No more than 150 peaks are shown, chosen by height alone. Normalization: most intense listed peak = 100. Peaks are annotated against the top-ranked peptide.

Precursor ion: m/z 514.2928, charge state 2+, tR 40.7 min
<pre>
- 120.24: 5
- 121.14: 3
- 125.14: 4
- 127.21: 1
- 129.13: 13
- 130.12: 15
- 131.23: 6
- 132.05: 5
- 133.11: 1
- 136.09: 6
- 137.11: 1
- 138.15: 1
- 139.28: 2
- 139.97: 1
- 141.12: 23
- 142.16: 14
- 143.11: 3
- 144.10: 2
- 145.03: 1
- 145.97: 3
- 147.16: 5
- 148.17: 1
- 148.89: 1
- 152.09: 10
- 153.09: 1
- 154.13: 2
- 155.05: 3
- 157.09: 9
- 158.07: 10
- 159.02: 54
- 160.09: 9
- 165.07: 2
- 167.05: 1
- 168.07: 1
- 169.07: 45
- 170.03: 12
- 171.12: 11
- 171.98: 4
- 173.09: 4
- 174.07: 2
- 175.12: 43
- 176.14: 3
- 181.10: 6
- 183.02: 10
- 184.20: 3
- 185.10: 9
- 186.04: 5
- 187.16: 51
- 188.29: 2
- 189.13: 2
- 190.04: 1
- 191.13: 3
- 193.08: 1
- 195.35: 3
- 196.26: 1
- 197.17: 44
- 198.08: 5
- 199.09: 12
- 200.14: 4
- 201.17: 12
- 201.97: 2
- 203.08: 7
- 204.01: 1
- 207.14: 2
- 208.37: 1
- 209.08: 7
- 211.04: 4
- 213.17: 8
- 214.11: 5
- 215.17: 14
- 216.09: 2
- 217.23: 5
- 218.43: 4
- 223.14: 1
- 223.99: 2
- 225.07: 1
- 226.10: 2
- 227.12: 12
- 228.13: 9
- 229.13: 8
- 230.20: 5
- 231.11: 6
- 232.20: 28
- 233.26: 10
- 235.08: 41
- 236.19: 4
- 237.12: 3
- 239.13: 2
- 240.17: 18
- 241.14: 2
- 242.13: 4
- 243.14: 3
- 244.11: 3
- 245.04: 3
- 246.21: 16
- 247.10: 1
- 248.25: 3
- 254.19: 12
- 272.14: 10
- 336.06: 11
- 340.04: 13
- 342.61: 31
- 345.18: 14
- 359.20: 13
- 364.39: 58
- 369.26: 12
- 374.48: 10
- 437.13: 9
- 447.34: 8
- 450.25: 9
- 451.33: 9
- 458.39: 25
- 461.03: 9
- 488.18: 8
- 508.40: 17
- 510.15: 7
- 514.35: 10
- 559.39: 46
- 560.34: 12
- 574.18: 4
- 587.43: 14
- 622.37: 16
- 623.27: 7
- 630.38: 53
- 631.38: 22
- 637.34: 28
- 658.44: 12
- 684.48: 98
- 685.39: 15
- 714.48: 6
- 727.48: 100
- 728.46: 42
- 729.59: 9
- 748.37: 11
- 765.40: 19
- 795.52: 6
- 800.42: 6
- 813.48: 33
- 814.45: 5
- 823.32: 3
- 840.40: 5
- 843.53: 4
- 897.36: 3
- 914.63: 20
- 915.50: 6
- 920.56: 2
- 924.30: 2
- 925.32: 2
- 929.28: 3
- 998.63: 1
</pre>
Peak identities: 157.09 y1-H2O, 175.12 y1, 187.16 a2, 197.17 b2-H2O, 215.17 b2, 246.21 y2, 345.18 y3, 458.39 y4, 587.43 y5, 684.48 y6, 685.39 y6 M+1, 795.52 y7-H2O, 813.48 y7, 814.45 y7 M+1, 914.63 y8, 915.50 y8 M+1
Proposed sequence: LTEPELVAR
Estimated confidence: 99%
Close rivals: -
Modified residues: none
Elemental formula: C45H78N12O15
Calculated monoisotopic mass: 1026.5710 Da
Error: +0.1 ppm
Share of listed intensity explained: 25%
Backbone bonds with an ion: 8 of 8
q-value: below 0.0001
From protein: Alanine and proline rich protein (MSMEG_0368, A0QPE3)

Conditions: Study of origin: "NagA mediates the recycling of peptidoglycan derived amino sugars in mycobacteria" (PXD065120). Species: Mycolicibacterium smegmatis. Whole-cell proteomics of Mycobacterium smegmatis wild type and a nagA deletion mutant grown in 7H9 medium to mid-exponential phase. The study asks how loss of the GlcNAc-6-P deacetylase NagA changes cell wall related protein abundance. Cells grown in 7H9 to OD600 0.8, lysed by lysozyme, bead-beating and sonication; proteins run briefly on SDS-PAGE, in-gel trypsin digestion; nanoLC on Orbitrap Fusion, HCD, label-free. Recorded for this sample: material: whole cells; medium: Middlebrook 7H9; time: mid-exponential phase (OD600 0.8); genotype: wild type. The digest was prepared with trypsin. Spectra from Orbitrap Fusion. MS2 resolution: low (0.5 m/z tolerance).